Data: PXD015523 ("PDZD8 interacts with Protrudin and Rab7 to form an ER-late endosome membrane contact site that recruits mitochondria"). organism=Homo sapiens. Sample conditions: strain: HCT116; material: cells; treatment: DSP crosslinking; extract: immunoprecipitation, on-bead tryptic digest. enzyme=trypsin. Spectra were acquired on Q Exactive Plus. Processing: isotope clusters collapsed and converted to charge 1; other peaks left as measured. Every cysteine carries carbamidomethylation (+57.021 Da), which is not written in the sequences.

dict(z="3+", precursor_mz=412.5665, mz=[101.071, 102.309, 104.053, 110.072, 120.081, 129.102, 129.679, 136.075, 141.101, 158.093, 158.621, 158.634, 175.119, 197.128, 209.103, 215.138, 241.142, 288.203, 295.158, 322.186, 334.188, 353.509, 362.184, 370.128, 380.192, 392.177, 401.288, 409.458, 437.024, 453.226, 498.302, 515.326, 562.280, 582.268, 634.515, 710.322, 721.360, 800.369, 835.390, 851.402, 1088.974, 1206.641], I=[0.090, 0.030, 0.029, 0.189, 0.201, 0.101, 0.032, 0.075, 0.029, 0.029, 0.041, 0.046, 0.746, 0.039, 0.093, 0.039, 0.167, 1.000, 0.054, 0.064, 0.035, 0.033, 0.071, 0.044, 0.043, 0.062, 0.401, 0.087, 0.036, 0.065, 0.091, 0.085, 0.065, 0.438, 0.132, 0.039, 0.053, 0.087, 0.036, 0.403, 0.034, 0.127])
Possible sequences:
#1 ELHLNNNLLR (prob. 99%)
PTMs: none
Molecular formula: C53H90N18O16
Mass error: -0.4 ppm
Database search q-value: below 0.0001
Organism: Homo sapiens
Precursor neutral mass: 1234.678 Da
Annotation: 175.119 [y1+] | 288.203 [y2+] | 401.288 [y3+] | 515.326 [y4+] | 380.192 [b3+] | 721.360 [b6+] | 158.093 [y1-NH3+] | 498.302 [y4-NH3+] | 362.184 [b3-H2O+] | 295.158 [b5-H2O++] | 215.138 [a2+] | 110.072 [imm H]